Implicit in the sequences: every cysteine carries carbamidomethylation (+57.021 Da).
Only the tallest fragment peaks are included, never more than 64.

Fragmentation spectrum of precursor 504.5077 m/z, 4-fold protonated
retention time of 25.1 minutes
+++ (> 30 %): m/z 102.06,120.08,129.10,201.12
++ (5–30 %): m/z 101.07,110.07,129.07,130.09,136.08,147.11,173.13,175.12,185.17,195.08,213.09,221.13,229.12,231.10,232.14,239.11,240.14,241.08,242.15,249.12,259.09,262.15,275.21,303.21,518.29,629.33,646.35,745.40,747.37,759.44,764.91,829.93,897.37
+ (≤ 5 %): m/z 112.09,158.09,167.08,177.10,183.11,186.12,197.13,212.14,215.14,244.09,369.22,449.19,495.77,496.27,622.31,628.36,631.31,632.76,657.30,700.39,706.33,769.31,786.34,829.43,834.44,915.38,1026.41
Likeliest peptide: VEEEEERNQILQNEKK - 99%
Modified residues: none | Share of listed intensity explained: 42% | From protein: Myosin-10 (MYH10, P35580) | Position in protein: 931-946 | Precursor neutral mass: 2014.002 Da | Order not shown by the fragments: V1-E2, E6-I10, N13-E14
Ions assigned:
y1: 147.11
y2: 275.21
y4: 518.29
y5: 646.35
y6: 759.44
y11(2+): 700.39
y12(2+): 764.91
y13(2+): 829.43
b2: 229.12
y1-H2O: 129.10
y1-NH3: 130.09
y5-NH3: 629.33
a2: 201.12
immonium Q: 101.07
immonium E: 102.06
immonium R-NH3: 112.09
y13(2+) isotope: 829.93

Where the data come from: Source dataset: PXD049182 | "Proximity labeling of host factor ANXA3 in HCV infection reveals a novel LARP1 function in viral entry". Digestion of the proteins employed trypsin. Note that the data were acquired on Q Exactive with HCD fragmentation.